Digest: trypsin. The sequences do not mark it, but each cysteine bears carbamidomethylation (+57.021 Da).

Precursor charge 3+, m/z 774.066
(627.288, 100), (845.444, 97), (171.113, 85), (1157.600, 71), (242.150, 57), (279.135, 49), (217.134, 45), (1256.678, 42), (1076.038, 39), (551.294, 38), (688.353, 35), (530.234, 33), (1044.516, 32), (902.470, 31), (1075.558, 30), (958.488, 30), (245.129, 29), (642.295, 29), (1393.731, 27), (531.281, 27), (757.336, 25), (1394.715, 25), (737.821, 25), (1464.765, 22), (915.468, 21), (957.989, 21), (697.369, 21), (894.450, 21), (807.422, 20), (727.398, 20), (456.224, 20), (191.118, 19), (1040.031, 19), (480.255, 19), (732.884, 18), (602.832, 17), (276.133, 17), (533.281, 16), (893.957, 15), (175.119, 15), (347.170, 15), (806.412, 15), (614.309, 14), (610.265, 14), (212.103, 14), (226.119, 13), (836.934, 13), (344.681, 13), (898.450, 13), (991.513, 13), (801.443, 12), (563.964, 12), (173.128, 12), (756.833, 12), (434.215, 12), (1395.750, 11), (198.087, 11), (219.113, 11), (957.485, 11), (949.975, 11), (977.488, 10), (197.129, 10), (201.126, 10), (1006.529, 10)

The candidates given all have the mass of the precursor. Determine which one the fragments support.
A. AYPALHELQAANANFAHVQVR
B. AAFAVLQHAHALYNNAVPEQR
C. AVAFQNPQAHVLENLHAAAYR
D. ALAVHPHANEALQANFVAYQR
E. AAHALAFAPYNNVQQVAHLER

C

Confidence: 0.90
Fragment annotation:
m/z 171.113: b2
m/z 175.119: y1
m/z 191.118: AF-28 internal
m/z 212.103: NP internal
m/z 219.113: AF internal
m/z 226.119: PQ internal
m/z 242.150: b3
m/z 276.133: FQ internal
m/z 344.681: y6^2
m/z 347.170: AFQ internal
m/z 434.215: PQAH internal
m/z 480.255: y4
m/z 533.281: PQAHV internal
m/z 551.294: y5
m/z 688.353: y6
m/z 697.369: y12^2
m/z 732.884: y13^2
m/z 801.443: y7
m/z 836.934: y15-17^2
m/z 845.444: y15^2
m/z 893.957: y16-17^2
m/z 898.450: y8-17
m/z 902.470: y16^2
m/z 915.468: y8
m/z 957.485: y17-18^2
m/z 957.989: y17-17^2
m/z 958.488: y17-17^2 iso1
m/z 1040.031: y18^2
m/z 1044.516: y9
m/z 1075.558: y19^2
m/z 1157.600: y10
m/z 1256.678: y11
m/z 1393.731: y12
m/z 1464.765: y13